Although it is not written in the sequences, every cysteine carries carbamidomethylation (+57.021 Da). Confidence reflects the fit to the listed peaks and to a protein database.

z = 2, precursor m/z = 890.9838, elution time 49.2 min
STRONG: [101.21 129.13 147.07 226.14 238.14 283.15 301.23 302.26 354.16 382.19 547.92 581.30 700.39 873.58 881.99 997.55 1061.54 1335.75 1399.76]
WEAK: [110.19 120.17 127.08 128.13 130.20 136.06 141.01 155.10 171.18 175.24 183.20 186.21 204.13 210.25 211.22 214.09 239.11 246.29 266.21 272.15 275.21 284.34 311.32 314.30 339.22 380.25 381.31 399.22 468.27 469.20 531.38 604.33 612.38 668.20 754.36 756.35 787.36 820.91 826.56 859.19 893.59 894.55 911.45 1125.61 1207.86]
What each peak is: a2 = 127.08 | y1-H2O = 129.13 | y1 = 147.07 | b2 = 155.10 | b3-NH3 = 266.21 | y2 = 275.21 | b3 = 283.15 | a4 = 354.16 | b4 = 382.19 | y9²⁺ = 531.38 | y13²⁺ = 700.39 | prec-H2O²⁺ = 881.99 | y9 = 1061.54 | y13 = 1399.76
Top hit: GPQVPAGLPM[+15.9949]TEAQLKK (60%); else GPQVPAGIPM[+15.9949]TEAQLKK (30%)

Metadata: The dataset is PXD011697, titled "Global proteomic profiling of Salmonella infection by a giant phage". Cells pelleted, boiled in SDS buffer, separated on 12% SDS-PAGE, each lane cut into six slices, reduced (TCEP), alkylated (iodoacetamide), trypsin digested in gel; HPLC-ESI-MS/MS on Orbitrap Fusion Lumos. Recorded for this sample: organism: Salmonella enterica serovar Typhimurium; material: cells; medium: M9CA medium with glucose. Digestion protease: trypsin. Acquisition instrument: Orbitrap Fusion Lumos. Fragment masses are of low resolution, good to about 0.5 m/z.